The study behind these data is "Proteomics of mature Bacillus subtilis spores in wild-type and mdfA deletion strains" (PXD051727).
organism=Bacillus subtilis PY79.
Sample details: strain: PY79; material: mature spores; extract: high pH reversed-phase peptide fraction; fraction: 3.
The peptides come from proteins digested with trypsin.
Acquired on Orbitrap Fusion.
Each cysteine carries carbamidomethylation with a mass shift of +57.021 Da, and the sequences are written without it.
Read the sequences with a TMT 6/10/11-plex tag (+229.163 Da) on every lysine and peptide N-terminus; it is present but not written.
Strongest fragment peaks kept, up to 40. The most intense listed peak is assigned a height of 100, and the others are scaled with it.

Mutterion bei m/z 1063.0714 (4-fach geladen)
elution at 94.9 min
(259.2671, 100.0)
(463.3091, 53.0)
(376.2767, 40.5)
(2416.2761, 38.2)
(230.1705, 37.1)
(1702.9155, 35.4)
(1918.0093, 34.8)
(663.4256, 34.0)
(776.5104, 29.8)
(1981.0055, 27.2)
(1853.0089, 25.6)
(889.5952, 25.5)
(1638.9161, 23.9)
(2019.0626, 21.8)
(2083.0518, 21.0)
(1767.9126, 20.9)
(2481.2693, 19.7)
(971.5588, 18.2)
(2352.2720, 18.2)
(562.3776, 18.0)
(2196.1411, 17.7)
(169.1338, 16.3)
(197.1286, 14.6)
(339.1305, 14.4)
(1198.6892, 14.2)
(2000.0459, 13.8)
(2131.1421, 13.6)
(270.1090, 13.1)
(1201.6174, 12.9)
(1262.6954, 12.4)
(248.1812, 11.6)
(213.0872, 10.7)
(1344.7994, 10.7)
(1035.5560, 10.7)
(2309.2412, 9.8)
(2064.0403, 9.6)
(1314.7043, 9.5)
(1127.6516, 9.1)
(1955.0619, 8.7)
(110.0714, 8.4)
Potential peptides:
1) TAM[+15.9949]ENLKEM[+15.9949]IDVNTIIGDPVETPDGSVILTVSK [highly likely]
PTMs: oxidation on M3 and oxidation on M9
Formula: C176[13C]12H317N40[15N]3O62S2
Calculated monoisotopic mass: 4248.2729 Da
Mass error: -3.9 ppm
Intensity explained: 35%
Neutral mass: 4248.256 Da
Residues the ladder does not order: T1-T22, P23-V27
Ion assignments: y2 463.3091, y1 376.2767, intact tag 230.1705, b11-CH4SO 1702.9155, y4 663.4256, y5 776.5104, y6 889.5952, y3 562.3776, int GDP 270.1090, y11 1344.7994, b14-NH3 2064.0403